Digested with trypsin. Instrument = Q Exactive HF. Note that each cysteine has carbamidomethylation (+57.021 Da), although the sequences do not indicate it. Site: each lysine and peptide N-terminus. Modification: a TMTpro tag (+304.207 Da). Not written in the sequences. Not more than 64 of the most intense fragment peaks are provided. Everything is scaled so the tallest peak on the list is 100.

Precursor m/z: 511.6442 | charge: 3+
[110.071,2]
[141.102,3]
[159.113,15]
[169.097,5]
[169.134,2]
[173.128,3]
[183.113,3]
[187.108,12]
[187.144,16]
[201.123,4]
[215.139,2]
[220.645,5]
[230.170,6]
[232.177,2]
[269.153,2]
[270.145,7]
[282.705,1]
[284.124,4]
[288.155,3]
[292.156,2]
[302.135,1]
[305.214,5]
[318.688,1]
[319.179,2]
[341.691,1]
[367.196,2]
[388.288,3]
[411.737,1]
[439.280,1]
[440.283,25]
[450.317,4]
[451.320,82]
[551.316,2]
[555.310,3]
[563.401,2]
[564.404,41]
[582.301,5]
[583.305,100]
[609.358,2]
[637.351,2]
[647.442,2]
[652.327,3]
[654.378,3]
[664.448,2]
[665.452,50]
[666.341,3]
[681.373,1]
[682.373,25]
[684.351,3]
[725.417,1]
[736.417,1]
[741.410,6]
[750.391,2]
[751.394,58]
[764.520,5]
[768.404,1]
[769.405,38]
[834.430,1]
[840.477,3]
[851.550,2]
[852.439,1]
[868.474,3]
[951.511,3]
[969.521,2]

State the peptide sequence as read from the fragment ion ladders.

For the precursor at m/z 511.6442 in charge state 3+, the neutral mass is 1531.911 Da.

In the y series, reading runs from the C-terminus and begins at water plus a proton (19.018):
y1 451.320: +432.302 = K(+304.21)
y2 564.404: +113.084 = L/I
y3 665.452: +101.048 = T
y4 764.520: +99.068 = V
y5 851.550: +87.030 = S
Remaining mass between the last y ion and MH+: 681.37 = a gap, not read here

b series | from N-terminus | start H+ (1.007):
b2 583.305: +582.298 = a mass that would fit D + Y, or F + M, or M + M(+15.99), after taking off the terminal +304.21
b3 682.373: +99.068 = V
b4 769.405: +87.032 = S
b5 868.474: +99.069 = V
b6 969.521: +101.047 = T
How far from the last b ion to MH+ minus water? 545.39 = a mass that would fit K(+304.21) + L/I

Reading, N- to C-terminus: [582.298 Da]VSVTLK (unresolved stretches are given as masses). Leu and Ile weigh the same, so both are written L.

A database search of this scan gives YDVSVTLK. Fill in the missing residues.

The gap of 582.298 is (+304.21)-YD, calculated 582.297.
Whole peptide: calculated 1531.911 Da, measured 1531.911.

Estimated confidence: 0.99
Annotated peaks: 159.11 internal VS-CO; 169.10 internal VS-H2O; 173.13 internal VT-CO; 183.11 internal VT-H2O; 187.11 internal VS; 187.14 internal TL-CO; 201.12 internal VT; 215.14 internal TL; 270.15 internal SVT-H2O; 282.71 y(2)²⁺; 284.12 internal DVS-H2O; 288.16 internal SVT; 302.14 internal DVS; 305.21 cleaved tag; 440.28 a(1); 451.32 y(1); 555.31 a(2); 564.40 y(2); 583.31 b(2); 647.44 y(3)-H2O; 654.38 a(3); 665.45 y(3); 682.37 b(3); 741.41 a(4); 751.39 b(4)-H2O; 764.52 y(4); 769.41 b(4); 840.48 a(5); 851.55 y(5); 868.47 b(5); 951.51 b(6)-H2O; 969.52 b(6)